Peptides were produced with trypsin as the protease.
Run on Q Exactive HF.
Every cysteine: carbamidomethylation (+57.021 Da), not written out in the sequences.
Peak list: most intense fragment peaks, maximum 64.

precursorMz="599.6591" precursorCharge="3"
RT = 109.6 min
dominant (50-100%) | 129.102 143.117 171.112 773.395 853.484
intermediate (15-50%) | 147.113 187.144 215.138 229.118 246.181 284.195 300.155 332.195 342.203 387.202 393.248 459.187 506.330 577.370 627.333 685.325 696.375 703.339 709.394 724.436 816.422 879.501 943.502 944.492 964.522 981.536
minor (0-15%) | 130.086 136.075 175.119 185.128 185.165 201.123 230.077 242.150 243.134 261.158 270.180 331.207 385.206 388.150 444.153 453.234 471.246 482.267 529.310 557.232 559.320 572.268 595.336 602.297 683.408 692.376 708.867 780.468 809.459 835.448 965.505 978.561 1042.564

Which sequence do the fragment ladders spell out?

Precursor record: m/z 599.6591 | charge 3+ | neutral mass 1795.955 Da.

y series, C-terminal end first, starting from the mass of water plus a proton (19.018):
y1 147.113: +128.095 = K
y2 246.181: +99.068 = V
y3 393.248: +147.067 = F
y4 506.330: +113.082 = L/I
y5 577.370: +71.040 = A
y6 724.436: +147.066 = F
y7 853.484: +129.048 = E
y8 981.536: +128.052 = Q
The gap from the last y ion to the whole peptide (MH+) is 815.43, which corresponds to a gap of unknown composition

Series: b; read from: N-terminus; start: a proton (1.007):
b? 602.297: +601.290 = a gap of unknown composition
b? 703.339: +101.042 = T
b? 816.422: +113.083 = L/I
b? 944.492: +128.070 = Q

So far the sequence reads [601.290 Da]TLQEFALFVK, with masses in place of the unread parts. L stands for leucine or isoleucine, which have the same mass.

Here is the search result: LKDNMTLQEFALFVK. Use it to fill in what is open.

Gap 601.290 -> LKDNM (601.289)
Total: 1795.954 Da calculated, 1795.955 Da from the precursor.

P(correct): 99%
Annotated peaks:
129.102 y1-18
130.086 y1-17
147.113 y1
246.181 y2
332.195 FAL internal
393.248 y3
482.267 y8-18^2
506.330 y4
577.370 y5
602.297 b5
685.325 b6-18
703.339 b6
724.436 y6
816.422 b7
853.484 y7
944.492 b8
964.522 y8-17
981.536 y8
Probable co-eluting peptide: AVELLDLVGIPM[Oxidation]PEKR (3+), giving b2 171.112, y1 175.119, b3 300.155, y4 529.310, y6 773.395, y8 943.502, y9 1042.564